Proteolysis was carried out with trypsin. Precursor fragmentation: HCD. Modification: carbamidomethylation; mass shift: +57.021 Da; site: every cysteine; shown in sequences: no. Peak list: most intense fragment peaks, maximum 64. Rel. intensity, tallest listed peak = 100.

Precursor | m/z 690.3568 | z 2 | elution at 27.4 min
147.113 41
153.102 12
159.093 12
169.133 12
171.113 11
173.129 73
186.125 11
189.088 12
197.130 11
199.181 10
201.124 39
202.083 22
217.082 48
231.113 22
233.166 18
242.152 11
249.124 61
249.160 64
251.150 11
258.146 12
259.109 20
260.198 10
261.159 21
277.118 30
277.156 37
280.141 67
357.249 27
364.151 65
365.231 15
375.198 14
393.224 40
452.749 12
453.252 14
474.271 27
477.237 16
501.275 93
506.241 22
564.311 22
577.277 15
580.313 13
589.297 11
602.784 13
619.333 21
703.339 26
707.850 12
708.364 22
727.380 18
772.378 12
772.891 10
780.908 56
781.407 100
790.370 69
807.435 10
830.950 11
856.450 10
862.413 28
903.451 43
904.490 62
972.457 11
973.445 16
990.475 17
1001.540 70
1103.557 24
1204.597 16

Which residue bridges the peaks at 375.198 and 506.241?
A difference of 131.043 is observed; it matches methionine (M), residue mass 131.040.

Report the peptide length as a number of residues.
It has 11 residues.

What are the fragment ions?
[(147.113, "y1"), (261.159, "y2"), (375.198, "y3"), (506.241, "y4"), (619.333, "y5"), (862.413, "y7"), (990.475, "y8"), (1103.557, "y9"), (277.156, "b2"), (972.457, "y8-H2O"), (973.445, "y8-NH3"), (501.275, "b4-NH3"), (856.450, "b7-H2O"), (249.160, "a2")]

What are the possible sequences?
YLIQNEIMNNK [high]

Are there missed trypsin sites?
Missed cleavages: none.